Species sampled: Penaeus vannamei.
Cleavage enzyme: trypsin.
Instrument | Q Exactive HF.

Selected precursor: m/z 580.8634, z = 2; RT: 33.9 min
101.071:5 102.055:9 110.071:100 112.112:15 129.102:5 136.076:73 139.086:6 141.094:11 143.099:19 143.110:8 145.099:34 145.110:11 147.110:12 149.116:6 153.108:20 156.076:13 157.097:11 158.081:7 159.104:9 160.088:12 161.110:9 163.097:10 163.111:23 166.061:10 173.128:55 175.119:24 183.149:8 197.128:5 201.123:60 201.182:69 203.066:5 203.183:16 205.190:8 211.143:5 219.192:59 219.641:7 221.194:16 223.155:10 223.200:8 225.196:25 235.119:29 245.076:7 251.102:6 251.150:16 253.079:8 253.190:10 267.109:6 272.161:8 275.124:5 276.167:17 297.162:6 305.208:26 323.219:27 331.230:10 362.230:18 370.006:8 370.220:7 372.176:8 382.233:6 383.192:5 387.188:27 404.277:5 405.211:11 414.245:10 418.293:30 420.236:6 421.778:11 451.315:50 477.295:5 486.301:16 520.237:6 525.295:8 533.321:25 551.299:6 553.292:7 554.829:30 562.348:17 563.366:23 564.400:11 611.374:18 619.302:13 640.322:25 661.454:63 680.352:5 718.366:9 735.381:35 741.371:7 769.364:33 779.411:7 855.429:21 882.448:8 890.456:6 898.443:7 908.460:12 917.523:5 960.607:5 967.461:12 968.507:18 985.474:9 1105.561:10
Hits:
* TVADIPLK(itraq8) (prob. 0.99)
Modifications: an iTRAQ 8-plex tag on K8
Precursor mass error: +0.3 ppm
Matched intensity: 17%
Backbone bonds with an ion: 6 of 7
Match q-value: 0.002
Protein's organism: Penaeus vannamei
Neutral mass: 1159.712 Da
Order not shown by the fragments: T1-V2
Fragment matches:
- a2, 173.128
- b2, 201.123
- b3, 272.161
- b4, 387.188
- y1, 451.315
- y2, 564.400
- y3, 661.454
- y6, 960.607